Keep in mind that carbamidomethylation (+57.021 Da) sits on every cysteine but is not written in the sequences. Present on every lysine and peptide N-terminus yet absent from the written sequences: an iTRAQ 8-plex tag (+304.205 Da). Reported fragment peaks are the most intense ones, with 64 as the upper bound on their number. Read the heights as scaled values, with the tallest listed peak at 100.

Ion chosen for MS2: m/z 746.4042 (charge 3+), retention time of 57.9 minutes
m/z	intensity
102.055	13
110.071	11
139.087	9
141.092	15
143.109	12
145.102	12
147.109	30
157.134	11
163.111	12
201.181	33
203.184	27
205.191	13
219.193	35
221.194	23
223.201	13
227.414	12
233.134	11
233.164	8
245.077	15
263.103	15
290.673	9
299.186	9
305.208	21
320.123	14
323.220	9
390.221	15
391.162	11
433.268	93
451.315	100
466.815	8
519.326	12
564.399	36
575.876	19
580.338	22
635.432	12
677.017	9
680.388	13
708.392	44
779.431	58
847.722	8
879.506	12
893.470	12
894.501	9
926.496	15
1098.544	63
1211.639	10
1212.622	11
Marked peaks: 451.315 = y1 +K, 564.399 = y2 +I, 635.432 = y3 +A, 879.506 = y5 +DE, 433.268 = b1 +Q, 580.338 = b2 +F, 708.392 = b3 +Q, 779.431 = b4 +A, 926.496 = b5 +F, 1098.544 = b7 +GD, 1211.639 = b8 +L, 245.077 = int DE, 263.103 = int FD, 320.123 = int FGD, 391.162 = int AFGD, 102.055 = E immonium, 305.208 = whole tag
Leading candidate: QFQAFGDLFDEAIK, 99%
Elemental formula: C90[13C]14H157N23[15N]2O29 | Calculated mass: 2236.1989 Da | Mass error: -3.6 ppm | Intensity explained: 56% | Neutral mass: 2236.191 Da | Order taken from the database: G6-D7, D10-E11

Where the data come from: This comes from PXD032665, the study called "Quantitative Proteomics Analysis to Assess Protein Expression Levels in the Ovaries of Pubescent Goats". Organism of origin: Capra hircus. For digestion, trypsin was used. Which instrument? Q Exactive HF.